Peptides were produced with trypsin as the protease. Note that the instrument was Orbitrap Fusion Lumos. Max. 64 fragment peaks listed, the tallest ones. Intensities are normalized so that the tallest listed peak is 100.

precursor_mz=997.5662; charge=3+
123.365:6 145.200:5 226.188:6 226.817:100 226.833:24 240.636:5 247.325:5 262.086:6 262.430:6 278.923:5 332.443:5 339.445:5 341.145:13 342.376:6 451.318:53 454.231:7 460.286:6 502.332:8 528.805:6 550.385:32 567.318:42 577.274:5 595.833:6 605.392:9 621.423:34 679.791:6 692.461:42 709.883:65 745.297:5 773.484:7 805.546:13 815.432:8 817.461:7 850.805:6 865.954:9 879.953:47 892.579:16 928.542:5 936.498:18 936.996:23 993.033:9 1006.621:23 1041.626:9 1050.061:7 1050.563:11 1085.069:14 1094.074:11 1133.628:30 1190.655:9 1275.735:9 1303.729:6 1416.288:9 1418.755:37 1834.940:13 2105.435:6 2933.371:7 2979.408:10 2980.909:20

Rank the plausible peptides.
(tmtpro)-REMLIADGIDPNELLNSLAAVK(tmtpro)
Confidence in the match: secure

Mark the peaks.
451.318: y(1)
550.385: y(2)
621.423: y(3)
692.461: y(4)
805.546: y(5)
892.579: y(6)
1006.621: y(7)
1133.628: b(7)
567.318: b(7)^2+
1190.655: b(8)
595.833: b(8)^2+
1303.729: b(9)
1418.755: b(10)
709.883: b(10)^2+
815.432: b(12)^2+
879.953: b(13)^2+
936.498: b(14)^2+
993.033: b(15)^2+
1050.061: b(16)^2+
817.461: b(4)-17
1085.069: b(17)-17^2+
1275.735: a(9)
341.145: int PNE
454.231: int PNEL
936.996: b(14)^2+ iso1
1050.563: b(16)^2+ iso1

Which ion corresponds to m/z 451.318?
m/z 451.318 corresponds to y(1), i.e. the last residue (K), charge 1+.

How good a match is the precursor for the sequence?
Compared with the calculated m/z (997.5662), the error amounts to 0.0 ppm.

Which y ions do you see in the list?
y1, y2, y3, y4, y5, y6 and y7.